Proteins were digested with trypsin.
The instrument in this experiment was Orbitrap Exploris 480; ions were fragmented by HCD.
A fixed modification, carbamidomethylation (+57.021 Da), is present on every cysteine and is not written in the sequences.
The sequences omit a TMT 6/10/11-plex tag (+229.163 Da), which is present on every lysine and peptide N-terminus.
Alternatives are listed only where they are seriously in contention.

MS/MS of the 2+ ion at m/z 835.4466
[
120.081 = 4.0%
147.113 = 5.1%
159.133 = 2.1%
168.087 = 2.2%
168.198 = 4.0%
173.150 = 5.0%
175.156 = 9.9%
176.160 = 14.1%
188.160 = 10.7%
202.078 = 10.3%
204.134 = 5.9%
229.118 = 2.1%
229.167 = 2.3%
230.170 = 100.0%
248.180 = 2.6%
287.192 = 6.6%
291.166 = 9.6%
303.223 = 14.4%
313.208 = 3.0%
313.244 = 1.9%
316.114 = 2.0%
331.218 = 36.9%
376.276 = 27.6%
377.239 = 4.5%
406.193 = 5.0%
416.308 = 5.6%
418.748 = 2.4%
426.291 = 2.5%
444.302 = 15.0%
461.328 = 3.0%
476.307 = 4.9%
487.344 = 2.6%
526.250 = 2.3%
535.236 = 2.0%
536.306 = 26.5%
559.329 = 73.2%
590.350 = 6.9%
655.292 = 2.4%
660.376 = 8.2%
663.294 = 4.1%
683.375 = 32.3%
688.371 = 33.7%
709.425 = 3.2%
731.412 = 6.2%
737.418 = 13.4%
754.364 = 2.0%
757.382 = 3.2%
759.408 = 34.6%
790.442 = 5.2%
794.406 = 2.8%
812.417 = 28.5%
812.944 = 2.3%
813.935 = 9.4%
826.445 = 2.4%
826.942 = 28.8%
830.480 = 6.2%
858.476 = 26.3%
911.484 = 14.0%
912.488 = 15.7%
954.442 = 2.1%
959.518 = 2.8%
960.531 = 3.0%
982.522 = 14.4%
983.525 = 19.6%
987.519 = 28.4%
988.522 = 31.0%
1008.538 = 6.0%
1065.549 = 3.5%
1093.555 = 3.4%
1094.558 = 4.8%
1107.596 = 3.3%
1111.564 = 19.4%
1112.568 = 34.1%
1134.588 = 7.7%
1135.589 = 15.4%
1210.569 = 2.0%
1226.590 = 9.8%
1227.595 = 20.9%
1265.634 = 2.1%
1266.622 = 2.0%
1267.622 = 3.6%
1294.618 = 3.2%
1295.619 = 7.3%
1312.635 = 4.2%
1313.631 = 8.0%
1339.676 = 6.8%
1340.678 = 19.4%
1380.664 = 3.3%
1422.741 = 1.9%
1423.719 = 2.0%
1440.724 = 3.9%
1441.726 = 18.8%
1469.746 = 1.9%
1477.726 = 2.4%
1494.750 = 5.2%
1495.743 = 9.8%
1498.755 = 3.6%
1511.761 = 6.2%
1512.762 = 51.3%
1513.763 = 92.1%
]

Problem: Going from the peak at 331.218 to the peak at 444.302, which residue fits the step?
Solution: The step is 113.084; leucine or isoleucine (L/I) has residue mass 113.084 and matches it.

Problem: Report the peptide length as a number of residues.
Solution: It has 10 residues.

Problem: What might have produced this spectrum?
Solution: TLDEAVEFCK - 0.99

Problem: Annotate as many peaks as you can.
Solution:
120.081  immonium F
229.118  internal LD
230.170  whole tag
303.223  a1+
316.114  internal DEA
331.218  b1+
376.276  y1+
416.308  a2+
426.291  b2-H2O+
444.302  b2+
536.306  y2+
559.329  b3+
660.376  a4+
683.375  y3+
688.371  b4+
731.412  a5+
759.408  b5+
794.406  y4-H2O+
812.417  y4+
826.445  parent-H2O++
830.480  a6+
858.476  b6+
911.484  y5+
912.488  y5+ isotope
959.518  a7+
982.522  y6+
987.519  b7+
988.522  b7+ isotope
1093.555  y7-H2O+
1111.564  y7+
1134.588  b8+
1226.590  y8+
1266.622  a9+
1294.618  b9+
1339.676  y9+

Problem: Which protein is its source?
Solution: Uncharacterized protein (EG352_01825, A0A1Z3VZJ0, Chryseobacterium indologenes), residues 54 to 63; the same sequence is also encoded elsewhere (other genes: 2).

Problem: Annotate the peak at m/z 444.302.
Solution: m/z 444.302 represents b2+, namely the first 2 residues (TL), charge 1+.

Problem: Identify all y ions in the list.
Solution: y1, y2, y3, y4, y5, y6, y7, y8 and y9.